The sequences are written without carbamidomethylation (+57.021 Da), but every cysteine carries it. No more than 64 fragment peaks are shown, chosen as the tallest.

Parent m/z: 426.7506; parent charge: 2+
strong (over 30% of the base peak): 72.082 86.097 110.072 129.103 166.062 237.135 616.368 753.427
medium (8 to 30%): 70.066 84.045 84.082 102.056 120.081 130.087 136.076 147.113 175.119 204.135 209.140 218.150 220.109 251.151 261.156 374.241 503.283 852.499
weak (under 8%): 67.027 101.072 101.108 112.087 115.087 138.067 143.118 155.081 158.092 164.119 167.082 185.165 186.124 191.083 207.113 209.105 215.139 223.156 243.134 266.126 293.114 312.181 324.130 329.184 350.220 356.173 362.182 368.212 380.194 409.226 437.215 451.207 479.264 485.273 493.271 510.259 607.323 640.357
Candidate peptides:
#1 VHLELGGK (99%)
Mods: none
Calculated monoisotopic mass: 851.4865 Da
Precursor error: +0.2 ppm
Matched intensity: 73%
Bonds covered: 7 of 7
From protein: Gamma-aminobutyraldehyde dehydrogenase (prr2, A0ABY3Z2F9)
Protein positions: 253-260
Protein's organism: Streptomyces rimosus
Peak assignments: V immonium = 72.082; E-H2O immonium = 84.045; K-NH3 immonium = 84.082; L/I immonium = 86.097; K immonium = 101.108; E immonium = 102.056; H immonium = 110.072; y_1-H2O = 129.103; y_1-NH3 = 130.087; y_1 = 147.113; y_2-H2O = 186.124; y_2 = 204.135; a_2 = 209.140; internal LE-CO = 215.139; internal HL-CO = 223.156; b_2 = 237.135; internal LE = 243.134; internal HL = 251.151; y_3 = 261.156; b_3 = 350.220; internal HLE-H2O = 362.182; y_7-H2O++ = 368.212; y_4 = 374.241; internal HLE = 380.194; b_4 = 479.264; y_5-H2O = 485.273; y_5 = 503.283; y_6 = 616.368; y_7 = 753.427; prec = 852.499

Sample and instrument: The sample originates from Streptomyces rimosus subsp. rimosus. Multi-omics comparison of wild-type Streptomyces rimosus with a classical-mutagenesis oxytetracycline hyperproducer, and a derivative in which the oxytetracycline cluster was deleted, grown in mannitol minimal medium. Label-free proteomes were taken during the oxytetracycline production phase (24 h) in biological triplicates. The runs here are MaxQuant peak-list partitions that each contain spectra from all samples. Digest: trypsin. Data were collected on Q Exactive HF. Peaks come from MaxQuant's processed lists, in which most multiply charged fragments are given as 1+.